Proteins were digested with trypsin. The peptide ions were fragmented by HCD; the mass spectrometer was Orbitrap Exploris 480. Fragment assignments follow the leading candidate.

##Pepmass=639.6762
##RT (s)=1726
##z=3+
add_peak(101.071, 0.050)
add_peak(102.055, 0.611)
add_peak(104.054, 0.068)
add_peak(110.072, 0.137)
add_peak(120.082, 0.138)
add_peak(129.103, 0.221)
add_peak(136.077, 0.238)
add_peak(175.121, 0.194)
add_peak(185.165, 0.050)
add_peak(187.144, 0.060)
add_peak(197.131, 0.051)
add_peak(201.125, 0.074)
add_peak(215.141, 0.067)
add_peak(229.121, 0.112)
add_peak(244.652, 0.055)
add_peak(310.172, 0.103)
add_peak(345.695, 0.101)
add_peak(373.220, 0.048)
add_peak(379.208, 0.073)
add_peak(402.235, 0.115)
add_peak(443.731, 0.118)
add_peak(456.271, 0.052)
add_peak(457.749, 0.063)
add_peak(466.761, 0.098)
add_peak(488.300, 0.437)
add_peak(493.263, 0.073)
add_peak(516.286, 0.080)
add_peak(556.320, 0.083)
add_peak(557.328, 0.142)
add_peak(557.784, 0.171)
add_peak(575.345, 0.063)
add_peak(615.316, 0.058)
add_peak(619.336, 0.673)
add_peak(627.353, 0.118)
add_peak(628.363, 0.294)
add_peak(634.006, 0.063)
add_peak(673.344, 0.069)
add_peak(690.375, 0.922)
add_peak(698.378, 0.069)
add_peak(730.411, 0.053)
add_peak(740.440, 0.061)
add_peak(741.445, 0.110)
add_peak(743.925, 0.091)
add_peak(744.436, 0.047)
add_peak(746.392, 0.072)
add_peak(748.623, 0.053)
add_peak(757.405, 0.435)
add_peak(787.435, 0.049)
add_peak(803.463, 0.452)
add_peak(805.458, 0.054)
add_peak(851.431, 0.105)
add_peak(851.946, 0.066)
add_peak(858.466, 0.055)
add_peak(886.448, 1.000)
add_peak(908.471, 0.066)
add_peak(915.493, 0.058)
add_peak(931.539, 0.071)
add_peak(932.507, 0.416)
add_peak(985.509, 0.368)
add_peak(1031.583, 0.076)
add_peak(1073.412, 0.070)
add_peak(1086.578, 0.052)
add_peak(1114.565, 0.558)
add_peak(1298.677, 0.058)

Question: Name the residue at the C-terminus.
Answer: Arginine, written R.

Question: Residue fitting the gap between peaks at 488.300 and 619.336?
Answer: Difference 131.036, in line with methionine (M) (residue mass 131.040).

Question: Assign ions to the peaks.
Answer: 101.071 -> Q immonium; 102.055 -> E immonium; 104.054 -> M immonium; 175.121 -> y1+; 187.144 -> int LT-CO; 197.131 -> int LT-H2O; 201.125 -> int EV-CO; 215.141 -> int LT; 229.121 -> int EV; 244.652 -> y4++; 310.172 -> y5++; 345.695 -> y6++; 379.208 -> b6++; 402.235 -> y7++; 443.731 -> b7++; 456.271 -> b3+; 457.749 -> y8-H2O++; 466.761 -> y8++; 488.300 -> y4+; 493.263 -> b8++; 516.286 -> y9++; 557.328 -> b4+; 557.784 -> b9++; 619.336 -> y5+; 628.363 -> b5+; 634.006 -> prec-NH3+++; 673.344 -> y6-NH3+; 690.375 -> y6+; 757.405 -> b6+; 803.463 -> y7+; 886.448 -> b7+; 915.493 -> y8-NH3+; 932.507 -> y8+; 985.509 -> b8+; 1031.583 -> y9+; 1114.565 -> b9+; 1298.677 -> b11+

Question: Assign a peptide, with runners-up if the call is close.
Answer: RWLTAEEVELAMGQKR, 99%

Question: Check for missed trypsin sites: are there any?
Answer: Missed after R1 and K15; count 2.

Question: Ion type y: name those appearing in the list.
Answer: y1, y4, y5, y6, y7, y8 and y9.